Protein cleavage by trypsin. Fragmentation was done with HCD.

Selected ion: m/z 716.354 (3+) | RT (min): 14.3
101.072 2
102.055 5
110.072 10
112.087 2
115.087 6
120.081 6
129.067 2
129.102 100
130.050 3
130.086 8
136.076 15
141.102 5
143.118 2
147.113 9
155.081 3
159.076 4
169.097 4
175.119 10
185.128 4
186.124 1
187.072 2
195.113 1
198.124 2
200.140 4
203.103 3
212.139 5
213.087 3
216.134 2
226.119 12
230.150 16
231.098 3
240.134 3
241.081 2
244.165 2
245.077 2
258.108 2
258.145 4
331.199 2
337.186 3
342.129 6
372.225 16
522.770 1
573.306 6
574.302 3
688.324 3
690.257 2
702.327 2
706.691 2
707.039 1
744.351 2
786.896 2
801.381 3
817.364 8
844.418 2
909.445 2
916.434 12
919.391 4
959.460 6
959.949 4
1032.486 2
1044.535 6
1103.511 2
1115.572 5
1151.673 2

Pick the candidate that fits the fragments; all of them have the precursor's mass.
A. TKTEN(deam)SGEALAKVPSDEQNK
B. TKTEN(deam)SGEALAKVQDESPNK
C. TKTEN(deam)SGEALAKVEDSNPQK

Chosen: C (TKTEN(deam)SGEALAKVEDSNPQK). Ion types: b and y; matched: 15 for A, 14 for B and 17 for C.

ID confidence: very strong, 99%
Ions assigned: 101.072 is imm Q | 102.055 is imm E | 129.102 is y1-H2O | 130.086 is y1-NH3 | 147.113 is y1 | 212.139 is b2-H2O | 230.150 is b2 | 258.108 is int. GEA | 258.145 is y2-NH3 | 331.199 is b3 | 372.225 is y3 | 522.770 is y9^2 | 573.306 is y5 | 688.324 is y6 | 786.896 is y15^2 | 817.364 is y7 | 844.418 is y16^2 | 916.434 is y8 | 919.391 is b9 | 959.460 is y18^2 | 1032.486 is b10 | 1044.535 is y9 | 1103.511 is b11 | 1115.572 is y10